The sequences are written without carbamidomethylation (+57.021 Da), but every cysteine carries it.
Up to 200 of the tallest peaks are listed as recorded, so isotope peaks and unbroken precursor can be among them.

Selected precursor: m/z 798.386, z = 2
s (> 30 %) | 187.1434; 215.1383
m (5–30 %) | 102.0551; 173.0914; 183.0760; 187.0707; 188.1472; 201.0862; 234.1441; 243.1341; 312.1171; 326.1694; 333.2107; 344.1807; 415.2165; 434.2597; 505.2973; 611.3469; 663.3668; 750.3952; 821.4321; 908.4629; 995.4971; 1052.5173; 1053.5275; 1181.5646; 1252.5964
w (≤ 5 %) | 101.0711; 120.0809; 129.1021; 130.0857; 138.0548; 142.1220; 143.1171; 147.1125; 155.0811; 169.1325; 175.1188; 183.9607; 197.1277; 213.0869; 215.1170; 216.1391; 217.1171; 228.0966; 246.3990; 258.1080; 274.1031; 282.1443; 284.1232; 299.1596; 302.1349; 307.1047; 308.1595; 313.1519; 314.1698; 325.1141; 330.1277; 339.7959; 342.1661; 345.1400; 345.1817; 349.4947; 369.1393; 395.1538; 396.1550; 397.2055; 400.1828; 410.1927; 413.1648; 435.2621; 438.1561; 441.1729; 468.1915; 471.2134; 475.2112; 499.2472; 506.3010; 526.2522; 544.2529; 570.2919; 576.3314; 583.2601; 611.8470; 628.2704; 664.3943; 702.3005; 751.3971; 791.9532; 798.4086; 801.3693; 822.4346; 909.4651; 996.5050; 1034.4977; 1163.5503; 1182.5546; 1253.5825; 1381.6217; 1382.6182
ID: TLEAEGSSASSAATVSK [confident, 99%]
Modified residues: none
Molecular formula: C64H110N18O29
Share of listed intensity explained: 82%
Backbone bonds with an ion: 15 of 16
Peptide ends: one end was not made by the enzyme
Order not shown by the fragments: T1-L2
Fragment ions: 102.06 Imm-E; 129.10 y1-18; 130.09 y1-17; 147.11 y1; 155.08 int AT-18; 173.09 int AT; 183.08 int EA-18; 187.07 int EG; 187.14 a2; 188.15 a2 isotope; 197.13 b2-18; 201.09 int EA; 215.14 b2; 216.14 b2 isotope; 217.12 y2-17; 234.14 y2; 243.13 int LE; 258.11 int AEG; 274.10 int EGS; 312.12 int EAE-18; 314.17 int LEA; 326.17 b3-18; 330.13 int EAE; 333.21 y3; 344.18 b3; 345.14 int AEGS; 345.18 b3 isotope; 397.21 b4-18; 415.22 b4; 434.26 y4; 435.26 y4 isotope; 505.30 y5; 506.30 y5 isotope; 526.25 b5-18; 576.33 y6; 663.37 y7; 750.40 y8; 751.40 y8 isotope; 821.43 y9; 822.43 y9 isotope; 908.46 y10; 909.47 y10 isotope; 995.50 y11; 996.51 y11 isotope; 1034.50 y12-18; 1052.52 y12; 1053.53 y12 isotope; 1163.55 y13-18; 1181.56 y13; 1252.60 y14

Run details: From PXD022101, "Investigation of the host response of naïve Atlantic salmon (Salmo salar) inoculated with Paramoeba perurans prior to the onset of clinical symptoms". Origin (species): Salmo salar. Conditions of this sample: material: blood serum. Proteolysis: trypsin. These are HCD spectra acquired on Q Exactive.